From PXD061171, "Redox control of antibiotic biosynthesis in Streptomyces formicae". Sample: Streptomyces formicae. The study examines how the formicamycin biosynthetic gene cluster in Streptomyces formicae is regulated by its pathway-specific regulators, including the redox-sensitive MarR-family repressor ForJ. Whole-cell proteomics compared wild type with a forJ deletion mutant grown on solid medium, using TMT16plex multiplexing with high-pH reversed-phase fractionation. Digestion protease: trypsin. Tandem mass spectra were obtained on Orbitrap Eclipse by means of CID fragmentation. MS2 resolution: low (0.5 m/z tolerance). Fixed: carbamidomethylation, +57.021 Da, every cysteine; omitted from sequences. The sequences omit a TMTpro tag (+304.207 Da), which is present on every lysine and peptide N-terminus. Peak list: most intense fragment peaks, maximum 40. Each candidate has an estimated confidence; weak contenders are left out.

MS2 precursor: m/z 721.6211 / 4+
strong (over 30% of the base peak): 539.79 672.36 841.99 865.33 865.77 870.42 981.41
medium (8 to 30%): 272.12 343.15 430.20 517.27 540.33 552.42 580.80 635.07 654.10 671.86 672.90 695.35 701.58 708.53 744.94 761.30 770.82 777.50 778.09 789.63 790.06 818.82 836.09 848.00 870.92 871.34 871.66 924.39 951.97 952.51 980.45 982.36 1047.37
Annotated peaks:
272.12: y2 +PR
343.15: y3 +A
430.20: y4 +S
517.27: y5 +S
761.30: y7 +DE
924.39: y8 +Y
981.41: y9 +G
770.82: y14^2+
539.79: b4^2+
672.36: b7^2+ +PPA
777.50: b9^2+ +PL
841.99: b10^2+ +E
870.42: b11^2+ +G
951.97: b12^2+ +Y
980.45: b13^2+ +G
982.36: y9 isotope
Best hit: DKPEPPAPLEGYGYDESSAPR
Estimated confidence: confident, 99%
Alternative assignments: none close
Calculated mass: 2882.4583 Da; Matched intensity: 52%; Backbone bonds with an ion: 12 of 20; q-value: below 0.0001; Protein match: Glutamine synthetase family protein (KY5_2596, A0A291Q867); Taxon: Streptomyces formicae; Observed mass: 2882.455 Da